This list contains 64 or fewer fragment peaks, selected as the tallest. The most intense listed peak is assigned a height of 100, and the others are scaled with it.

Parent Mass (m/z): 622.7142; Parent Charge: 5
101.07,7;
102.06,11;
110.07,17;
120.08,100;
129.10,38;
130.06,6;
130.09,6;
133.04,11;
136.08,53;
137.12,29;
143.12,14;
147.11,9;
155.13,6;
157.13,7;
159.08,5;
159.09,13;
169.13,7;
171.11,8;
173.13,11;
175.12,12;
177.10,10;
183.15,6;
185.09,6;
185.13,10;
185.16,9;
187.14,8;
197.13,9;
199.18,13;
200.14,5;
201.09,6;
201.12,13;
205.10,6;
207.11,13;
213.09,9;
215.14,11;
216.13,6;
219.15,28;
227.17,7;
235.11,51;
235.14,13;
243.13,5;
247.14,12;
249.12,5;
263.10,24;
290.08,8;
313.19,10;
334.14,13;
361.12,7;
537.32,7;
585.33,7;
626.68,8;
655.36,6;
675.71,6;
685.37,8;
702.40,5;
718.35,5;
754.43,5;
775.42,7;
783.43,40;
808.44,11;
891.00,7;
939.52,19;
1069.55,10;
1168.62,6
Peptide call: DFAYVC[Carbamidomethyl]EAEFPSKPVAEYLTRPHLGGR (90%)
Modified residues: carbamidomethylation on C6 | Calculated monoisotopic mass: 3108.5127 Da | Bonds covered: 9 of 26 | Taxon: Homo sapiens | Precursor neutral mass: 3108.535 Da | Residues whose order the peaks leave open: D1-F2, Y4-E9, S12-K13, P14-V15, A16-E17, Y18-G26
Interpreted peaks: 175.12 -> y1; 585.33 -> y10^2; 685.37 -> y12^2; 783.43 -> y14^2; 891.00 -> y16^2; 939.52 -> y17^2; 626.68 -> y17^3; 675.71 -> y18^3; 263.10 -> b2; 334.14 -> b3; 1168.62 -> y21-18^2; 235.11 -> a2; 143.12 -> internal VA-28; 169.13 -> internal PV-28; 171.11 -> internal VA; 185.09 -> internal PS; 187.14 -> internal LT-28; 197.13 -> internal PV; 201.09 -> internal EA; 215.14 -> internal LT; 216.13 -> internal SK; 290.08 -> internal C[Carbamidomethyl]E; 313.19 -> internal PSK; 361.12 -> internal C[Carbamidomethyl]EA; 102.06 -> immonium E; 110.07 -> immonium H; 120.08 -> immonium F; 133.04 -> immonium C(cam); 136.08 -> immonium Y

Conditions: Species sampled: Homo sapiens. Sample details: material: breast tumour tissue (FFPE) spiked with super-SILAC mix. Protein digestion was performed with trypsin. Fragmentation technique: HCD.